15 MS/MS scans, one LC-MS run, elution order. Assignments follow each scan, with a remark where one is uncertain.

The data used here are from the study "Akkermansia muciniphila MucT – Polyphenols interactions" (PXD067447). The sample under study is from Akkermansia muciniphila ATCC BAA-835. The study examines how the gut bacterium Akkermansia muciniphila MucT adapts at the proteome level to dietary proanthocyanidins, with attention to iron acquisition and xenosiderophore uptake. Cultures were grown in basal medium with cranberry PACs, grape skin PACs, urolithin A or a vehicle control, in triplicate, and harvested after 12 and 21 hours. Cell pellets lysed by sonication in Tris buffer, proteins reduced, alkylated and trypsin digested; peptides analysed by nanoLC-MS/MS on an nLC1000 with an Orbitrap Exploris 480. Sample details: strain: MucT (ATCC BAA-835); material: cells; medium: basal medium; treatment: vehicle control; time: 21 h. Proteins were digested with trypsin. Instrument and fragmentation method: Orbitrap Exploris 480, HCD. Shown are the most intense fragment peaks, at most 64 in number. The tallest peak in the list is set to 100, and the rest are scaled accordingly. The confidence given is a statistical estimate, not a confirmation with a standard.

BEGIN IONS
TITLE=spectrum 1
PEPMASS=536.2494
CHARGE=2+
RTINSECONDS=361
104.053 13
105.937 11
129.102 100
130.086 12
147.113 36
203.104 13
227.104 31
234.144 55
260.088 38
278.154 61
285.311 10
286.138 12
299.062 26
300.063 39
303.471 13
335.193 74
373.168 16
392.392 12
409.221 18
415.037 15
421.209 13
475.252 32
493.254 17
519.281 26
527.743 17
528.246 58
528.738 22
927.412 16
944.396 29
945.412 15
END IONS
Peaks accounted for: nothing assigned
Sequences that fit: no reliable match

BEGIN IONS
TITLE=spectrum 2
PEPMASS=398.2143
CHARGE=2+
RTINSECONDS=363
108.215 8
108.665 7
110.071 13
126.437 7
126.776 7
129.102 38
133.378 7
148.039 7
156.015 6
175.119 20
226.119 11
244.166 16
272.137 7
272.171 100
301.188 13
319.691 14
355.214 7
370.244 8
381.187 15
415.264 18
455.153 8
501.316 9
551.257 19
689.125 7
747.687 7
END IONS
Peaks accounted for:
175.12,y1
110.07,imm. H
Sequences that fit: {"KGHSGPGR": "about even"}

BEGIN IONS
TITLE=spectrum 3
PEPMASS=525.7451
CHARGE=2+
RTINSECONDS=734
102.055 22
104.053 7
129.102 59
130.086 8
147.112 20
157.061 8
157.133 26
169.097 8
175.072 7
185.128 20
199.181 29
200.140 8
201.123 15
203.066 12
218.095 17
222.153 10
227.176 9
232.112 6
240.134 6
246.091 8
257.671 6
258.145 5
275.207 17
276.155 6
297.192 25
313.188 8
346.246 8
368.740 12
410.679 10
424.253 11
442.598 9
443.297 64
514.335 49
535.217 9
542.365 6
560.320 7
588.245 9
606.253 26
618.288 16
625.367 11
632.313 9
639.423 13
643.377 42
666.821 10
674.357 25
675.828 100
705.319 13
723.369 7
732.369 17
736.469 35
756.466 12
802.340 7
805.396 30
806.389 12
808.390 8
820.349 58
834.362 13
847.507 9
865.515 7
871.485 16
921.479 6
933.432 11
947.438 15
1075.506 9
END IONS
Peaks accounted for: nothing assigned
Sequences that fit: unassigned

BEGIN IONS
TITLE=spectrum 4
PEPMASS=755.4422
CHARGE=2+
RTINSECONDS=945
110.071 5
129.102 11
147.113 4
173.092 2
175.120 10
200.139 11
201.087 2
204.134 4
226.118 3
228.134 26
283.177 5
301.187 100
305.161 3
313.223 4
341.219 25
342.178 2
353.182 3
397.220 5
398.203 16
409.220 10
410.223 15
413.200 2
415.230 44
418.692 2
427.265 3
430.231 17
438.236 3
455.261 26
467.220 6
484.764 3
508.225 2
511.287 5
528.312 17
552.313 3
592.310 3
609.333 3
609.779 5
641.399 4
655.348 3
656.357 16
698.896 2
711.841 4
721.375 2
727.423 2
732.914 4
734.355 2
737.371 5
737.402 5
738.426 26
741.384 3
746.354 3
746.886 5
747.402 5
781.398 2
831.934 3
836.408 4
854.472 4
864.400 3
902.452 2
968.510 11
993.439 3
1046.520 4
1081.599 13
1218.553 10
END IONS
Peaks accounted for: nothing assigned
Sequences that fit: no peptide assigned

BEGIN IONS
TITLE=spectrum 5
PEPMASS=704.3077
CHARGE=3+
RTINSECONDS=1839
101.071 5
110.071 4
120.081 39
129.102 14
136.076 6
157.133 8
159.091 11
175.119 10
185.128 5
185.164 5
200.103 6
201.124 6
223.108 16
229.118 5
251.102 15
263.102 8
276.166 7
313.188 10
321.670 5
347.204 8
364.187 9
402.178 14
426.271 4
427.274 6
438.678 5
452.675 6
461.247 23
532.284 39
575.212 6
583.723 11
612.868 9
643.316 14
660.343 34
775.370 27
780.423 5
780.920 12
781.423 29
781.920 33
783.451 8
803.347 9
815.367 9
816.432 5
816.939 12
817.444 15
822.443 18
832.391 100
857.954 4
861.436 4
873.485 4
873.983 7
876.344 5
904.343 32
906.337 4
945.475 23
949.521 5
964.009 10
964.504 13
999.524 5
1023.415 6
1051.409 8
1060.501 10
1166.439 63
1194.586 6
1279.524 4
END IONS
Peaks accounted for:
1060.50,y9
1051.41,b9
129.10,y1-18
201.12,y2-17
101.07,imm. Q
120.08,imm. F
136.08,imm. Y
Sequences that fit: {"DRMMMEADASYPQYGFAK": "about even"}

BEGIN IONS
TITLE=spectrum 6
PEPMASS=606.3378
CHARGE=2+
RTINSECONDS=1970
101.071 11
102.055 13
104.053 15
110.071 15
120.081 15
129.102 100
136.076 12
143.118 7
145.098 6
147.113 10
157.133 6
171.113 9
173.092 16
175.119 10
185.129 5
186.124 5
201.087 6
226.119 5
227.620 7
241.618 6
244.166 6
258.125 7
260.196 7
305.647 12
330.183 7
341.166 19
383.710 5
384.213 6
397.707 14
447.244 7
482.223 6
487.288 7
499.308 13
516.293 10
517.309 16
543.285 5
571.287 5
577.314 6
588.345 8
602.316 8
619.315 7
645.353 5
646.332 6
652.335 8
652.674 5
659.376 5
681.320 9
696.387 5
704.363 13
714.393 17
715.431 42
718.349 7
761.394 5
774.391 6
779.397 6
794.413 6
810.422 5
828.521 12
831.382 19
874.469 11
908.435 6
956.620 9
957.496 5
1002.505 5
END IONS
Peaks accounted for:
175.12,y1
517.31,y3
588.35,y4
659.38,y5
185.13,b2
157.13,a2
102.06,imm. E
Sequences that fit: {"LAAEAPAAWRR": "about even"}

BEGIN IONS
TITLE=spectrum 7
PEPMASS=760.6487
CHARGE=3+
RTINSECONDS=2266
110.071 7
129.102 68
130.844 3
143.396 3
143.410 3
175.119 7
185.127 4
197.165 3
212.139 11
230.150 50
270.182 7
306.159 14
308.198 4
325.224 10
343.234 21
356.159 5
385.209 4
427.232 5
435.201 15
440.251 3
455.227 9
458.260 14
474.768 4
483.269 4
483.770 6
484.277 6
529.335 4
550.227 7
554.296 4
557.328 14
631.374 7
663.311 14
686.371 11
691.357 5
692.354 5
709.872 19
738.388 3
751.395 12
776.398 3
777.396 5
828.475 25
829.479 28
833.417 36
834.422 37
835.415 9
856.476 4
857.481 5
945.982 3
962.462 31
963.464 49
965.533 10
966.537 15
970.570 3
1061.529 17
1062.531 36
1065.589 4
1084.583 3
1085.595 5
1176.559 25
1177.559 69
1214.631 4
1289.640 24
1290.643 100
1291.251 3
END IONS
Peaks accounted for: nothing assigned
Sequences that fit: no peptide assigned
A peptide near this m/z would explain some peaks: TKLDVEGILDEMR, charge 2, m/z 759.90; its peaks: y1 175.12, b2 230.15, y2 306.16, b3 343.23, y3 435.20, b4 458.26, y4 550.23, b5 557.33, y5 663.31, b6 686.37, y6 776.40, y7 833.42, b8 856.48, y8 962.46, y9 1061.53, b10 1084.58, y10 1176.56, y11 1289.64

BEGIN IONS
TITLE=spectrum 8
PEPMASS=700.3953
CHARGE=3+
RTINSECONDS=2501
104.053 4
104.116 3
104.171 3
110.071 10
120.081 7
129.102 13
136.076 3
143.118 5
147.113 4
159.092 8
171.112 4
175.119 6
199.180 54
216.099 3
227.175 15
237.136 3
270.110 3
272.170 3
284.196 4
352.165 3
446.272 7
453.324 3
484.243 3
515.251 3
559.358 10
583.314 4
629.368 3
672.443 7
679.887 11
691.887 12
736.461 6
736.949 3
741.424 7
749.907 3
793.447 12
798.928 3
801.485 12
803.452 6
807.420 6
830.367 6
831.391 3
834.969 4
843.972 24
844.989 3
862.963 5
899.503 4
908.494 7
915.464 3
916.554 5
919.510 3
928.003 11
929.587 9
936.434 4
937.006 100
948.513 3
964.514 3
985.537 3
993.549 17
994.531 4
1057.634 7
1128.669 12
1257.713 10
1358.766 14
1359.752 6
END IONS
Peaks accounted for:
175.12,y1
446.27,y4
559.36,y5
672.44,y6
801.49,y7
929.59,y8
1057.63,y9
1128.67,y10
1257.71,y11
629.37,y11^2
1358.77,y12
679.89,y12^2
793.45,y14^2
843.97,y15^2
908.49,y16^2
937.01,y17^2
993.55,y18^2
227.18,b2
284.20,b3
741.42,b7
834.97,y15-18^2
899.50,y16-18^2
928.00,y17-18^2
199.18,a2
143.12,internal-LG-28
171.11,internal-LG
216.10,internal-TN
Sequences that fit: {"LLGETNLTEAQKEILSLAR": "more likely than not", "LLGETNLTEAQKEILALSR": "less likely"}

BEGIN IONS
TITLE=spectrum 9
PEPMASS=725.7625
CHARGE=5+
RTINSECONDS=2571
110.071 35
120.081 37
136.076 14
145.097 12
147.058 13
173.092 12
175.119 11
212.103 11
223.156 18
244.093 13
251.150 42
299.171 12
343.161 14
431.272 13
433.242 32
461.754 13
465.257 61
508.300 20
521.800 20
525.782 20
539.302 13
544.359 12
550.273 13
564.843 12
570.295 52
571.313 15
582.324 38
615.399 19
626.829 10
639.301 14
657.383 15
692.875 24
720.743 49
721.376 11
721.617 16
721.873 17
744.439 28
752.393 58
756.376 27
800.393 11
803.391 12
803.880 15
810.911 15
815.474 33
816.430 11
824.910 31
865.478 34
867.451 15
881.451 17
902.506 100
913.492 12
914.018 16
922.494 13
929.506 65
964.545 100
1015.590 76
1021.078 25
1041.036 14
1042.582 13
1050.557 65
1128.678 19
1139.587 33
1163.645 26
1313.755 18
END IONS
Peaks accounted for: nothing assigned
Sequences that fit: unknown

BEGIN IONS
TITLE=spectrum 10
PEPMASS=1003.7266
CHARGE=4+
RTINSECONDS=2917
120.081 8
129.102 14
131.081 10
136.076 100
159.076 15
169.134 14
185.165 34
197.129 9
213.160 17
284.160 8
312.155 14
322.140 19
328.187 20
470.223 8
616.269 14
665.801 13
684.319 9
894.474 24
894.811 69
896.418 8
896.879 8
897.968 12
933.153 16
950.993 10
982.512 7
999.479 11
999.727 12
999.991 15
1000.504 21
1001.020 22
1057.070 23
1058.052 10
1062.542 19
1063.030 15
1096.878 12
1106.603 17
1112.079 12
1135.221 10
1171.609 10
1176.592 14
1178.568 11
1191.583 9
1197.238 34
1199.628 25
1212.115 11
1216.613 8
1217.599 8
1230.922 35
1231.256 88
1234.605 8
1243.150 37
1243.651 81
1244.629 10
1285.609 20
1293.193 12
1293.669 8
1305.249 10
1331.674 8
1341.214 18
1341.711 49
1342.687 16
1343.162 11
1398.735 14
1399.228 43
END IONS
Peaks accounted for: nothing assigned
Sequences that fit: no confident match

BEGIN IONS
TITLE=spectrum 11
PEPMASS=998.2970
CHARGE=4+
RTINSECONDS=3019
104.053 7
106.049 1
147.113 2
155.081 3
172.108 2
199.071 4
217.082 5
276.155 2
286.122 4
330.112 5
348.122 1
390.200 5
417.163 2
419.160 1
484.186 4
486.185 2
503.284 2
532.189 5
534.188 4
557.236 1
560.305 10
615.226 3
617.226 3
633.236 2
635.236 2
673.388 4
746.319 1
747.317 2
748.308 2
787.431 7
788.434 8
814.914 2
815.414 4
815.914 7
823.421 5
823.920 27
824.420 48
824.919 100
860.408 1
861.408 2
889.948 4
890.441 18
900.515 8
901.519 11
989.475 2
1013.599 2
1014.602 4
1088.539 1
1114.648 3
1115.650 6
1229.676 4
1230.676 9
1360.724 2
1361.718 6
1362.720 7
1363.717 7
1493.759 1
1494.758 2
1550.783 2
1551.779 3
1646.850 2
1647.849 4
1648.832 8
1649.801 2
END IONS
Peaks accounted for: nothing assigned
Sequences that fit: unidentified
A peptide near this m/z would explain some peaks: ESMPGMMDTILNLGLNEK, charge 2, m/z 996.97; its peaks: y1 147.11, b2 217.08, y2 276.16, b3 348.12, y3 390.20, y4 503.28, y5 560.31, b6 633.24, y6 673.39, y7 787.43, y8 900.52, y9 1013.60, y10 1114.65, y11 1229.68

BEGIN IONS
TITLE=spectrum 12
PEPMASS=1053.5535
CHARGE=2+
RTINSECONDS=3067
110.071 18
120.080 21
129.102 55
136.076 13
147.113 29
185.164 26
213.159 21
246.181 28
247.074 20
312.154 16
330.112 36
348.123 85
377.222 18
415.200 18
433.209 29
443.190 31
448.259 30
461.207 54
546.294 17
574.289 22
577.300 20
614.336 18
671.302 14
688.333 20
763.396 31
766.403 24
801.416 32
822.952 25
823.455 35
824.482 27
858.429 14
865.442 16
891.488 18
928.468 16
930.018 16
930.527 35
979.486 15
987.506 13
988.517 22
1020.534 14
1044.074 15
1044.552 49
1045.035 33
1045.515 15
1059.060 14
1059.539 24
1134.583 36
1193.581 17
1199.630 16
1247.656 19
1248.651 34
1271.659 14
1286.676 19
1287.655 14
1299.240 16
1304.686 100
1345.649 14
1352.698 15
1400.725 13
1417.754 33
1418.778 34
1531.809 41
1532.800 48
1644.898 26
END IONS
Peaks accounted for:
1287.66,y12
213.16,b2
801.42,b7-18
987.51,b9-17
185.16,a2
1044.55,parent-18^2
1045.04,parent-17^2
110.07,imm. H
120.08,imm. F
Sequences that fit: {"VLSSEFRNALLHFGSCGLR": "about even"}

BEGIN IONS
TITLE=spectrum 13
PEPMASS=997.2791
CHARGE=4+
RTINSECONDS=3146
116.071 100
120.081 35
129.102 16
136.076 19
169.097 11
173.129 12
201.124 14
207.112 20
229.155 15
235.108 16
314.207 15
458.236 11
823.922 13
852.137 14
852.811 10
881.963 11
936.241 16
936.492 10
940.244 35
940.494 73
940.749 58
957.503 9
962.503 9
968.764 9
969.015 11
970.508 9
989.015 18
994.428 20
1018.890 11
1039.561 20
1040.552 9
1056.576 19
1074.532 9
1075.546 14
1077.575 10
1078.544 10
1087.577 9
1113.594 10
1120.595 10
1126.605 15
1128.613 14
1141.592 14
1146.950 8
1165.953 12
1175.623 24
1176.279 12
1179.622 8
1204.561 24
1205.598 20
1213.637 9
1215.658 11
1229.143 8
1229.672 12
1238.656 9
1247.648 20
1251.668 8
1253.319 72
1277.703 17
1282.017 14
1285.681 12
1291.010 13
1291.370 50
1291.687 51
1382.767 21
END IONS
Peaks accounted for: nothing assigned
Sequences that fit: unknown

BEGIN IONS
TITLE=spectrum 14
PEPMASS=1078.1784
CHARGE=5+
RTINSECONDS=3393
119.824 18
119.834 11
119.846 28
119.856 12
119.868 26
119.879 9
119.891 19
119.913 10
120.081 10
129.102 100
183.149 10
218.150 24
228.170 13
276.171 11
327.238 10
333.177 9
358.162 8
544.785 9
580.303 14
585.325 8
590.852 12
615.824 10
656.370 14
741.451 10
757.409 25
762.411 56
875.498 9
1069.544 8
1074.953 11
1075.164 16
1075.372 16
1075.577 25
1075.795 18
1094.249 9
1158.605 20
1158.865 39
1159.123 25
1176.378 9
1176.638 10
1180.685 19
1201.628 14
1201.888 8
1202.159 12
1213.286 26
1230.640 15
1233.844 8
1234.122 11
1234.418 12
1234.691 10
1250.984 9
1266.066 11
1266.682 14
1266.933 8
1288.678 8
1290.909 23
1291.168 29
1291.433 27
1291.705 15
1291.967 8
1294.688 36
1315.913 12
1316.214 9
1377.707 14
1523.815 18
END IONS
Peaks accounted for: nothing assigned
Sequences that fit: unidentified

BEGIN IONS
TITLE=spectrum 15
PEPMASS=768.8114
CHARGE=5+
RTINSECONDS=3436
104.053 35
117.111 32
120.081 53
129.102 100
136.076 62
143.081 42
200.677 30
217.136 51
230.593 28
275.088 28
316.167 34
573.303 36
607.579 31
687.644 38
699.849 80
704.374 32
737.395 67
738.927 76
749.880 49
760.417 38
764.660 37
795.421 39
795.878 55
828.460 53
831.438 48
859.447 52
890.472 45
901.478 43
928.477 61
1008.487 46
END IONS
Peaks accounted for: nothing assigned
Sequences that fit: unknown